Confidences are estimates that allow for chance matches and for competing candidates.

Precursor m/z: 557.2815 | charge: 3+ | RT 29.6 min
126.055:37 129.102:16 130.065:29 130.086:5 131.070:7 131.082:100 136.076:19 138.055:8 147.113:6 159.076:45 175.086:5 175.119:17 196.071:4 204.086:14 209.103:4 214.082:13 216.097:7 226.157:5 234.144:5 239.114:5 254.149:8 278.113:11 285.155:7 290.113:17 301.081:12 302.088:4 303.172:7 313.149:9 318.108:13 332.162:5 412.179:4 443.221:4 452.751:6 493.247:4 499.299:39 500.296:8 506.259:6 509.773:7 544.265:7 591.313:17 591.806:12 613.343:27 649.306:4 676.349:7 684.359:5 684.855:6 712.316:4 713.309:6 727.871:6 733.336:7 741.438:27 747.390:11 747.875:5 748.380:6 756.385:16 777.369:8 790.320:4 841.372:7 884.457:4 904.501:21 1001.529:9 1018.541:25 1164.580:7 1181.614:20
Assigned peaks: 175.119 y1, 303.172 y2, 499.299 y4, 613.343 y5, 741.438 y6, 904.501 y7, 452.751 y7++, 1018.541 y8, 509.773 y8++, 1181.614 y9, 591.313 y9++, 727.871 y12++, 756.385 y13++, 159.076 b2, 216.097 b3, 748.380 b14++, 1001.529 y8-NH3, 1164.580 y9-NH3, 747.390 y13-H2O++, 747.875 y13-NH3++, 131.082 a2, 278.113 YN internal, 136.076 Imm-Y, 500.296 y4 13C, 591.806 y9++ 13C
Sequence: SAGSSVYNYKNPVQR
How sure: 99%
Elemental formula: C72H112N22O24
Mass error: +0.4 ppm
Share of listed intensity explained: 60%
Cleavages seen: 10 of 14
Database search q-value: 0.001
Source protein: laccase (lcc1, Q9P8G4)
Protein positions: 432-446
Neutral mass: 1668.823 Da

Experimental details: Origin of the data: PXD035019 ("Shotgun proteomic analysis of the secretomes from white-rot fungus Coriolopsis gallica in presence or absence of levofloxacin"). The specimen is from Coriolopsis gallica. Conditions of this sample: strain: CLBE55 (BRFM 3473); material: culture supernatant (secretome); medium: M7 medium with 300 µM CuSO4. The proteins had been digested by trypsin. Instrument used: Q Exactive HF.